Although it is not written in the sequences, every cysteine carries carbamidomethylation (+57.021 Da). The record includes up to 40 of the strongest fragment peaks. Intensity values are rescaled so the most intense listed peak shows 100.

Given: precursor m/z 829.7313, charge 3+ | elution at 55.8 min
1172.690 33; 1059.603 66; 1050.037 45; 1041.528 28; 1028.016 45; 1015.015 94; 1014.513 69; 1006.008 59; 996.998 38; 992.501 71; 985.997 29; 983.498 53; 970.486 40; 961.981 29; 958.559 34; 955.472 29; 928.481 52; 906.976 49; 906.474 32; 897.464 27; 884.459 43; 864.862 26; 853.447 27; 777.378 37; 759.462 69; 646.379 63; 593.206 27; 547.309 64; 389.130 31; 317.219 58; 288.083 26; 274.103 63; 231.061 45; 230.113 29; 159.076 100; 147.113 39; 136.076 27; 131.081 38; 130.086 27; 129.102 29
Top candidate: TGDDAGDGTTTATILTQAIVTEGLK and a calcium ion in place of two protons (+37.947 Da), position not fixed by the fragments (90%)
Labelled peaks: 129.102 y(1)-H2O+, 130.086 y(1)-NH3+, 131.081 a(2)+, 147.113 y(1)+, 159.076 b(2)+, 230.113 int TQ, 231.061 int DD, 274.103 b(3)+, 288.083 int GDD, 317.219 y(3)+, 389.130 b(4)+, 547.309 y(5)+, 646.379 y(6)+, 759.462 y(7)+, 958.559 y(9)+, 985.997 y(19)++, 1006.008 y(20)-NH3++, 1014.513 y(20)++, 1015.015 y(20)++ isotope, 1050.037 y(21)++, 1059.603 y(10)+, 1172.690 y(11)+

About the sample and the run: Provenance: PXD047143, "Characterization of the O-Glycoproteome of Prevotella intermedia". Taxonomy: Prevotella intermedia ATCC 25611 = DSM 20706. Conditions of this sample: strain: ATCC 25611. Peptides were generated by digestion with trypsin. Instrument: Orbitrap Fusion Lumos.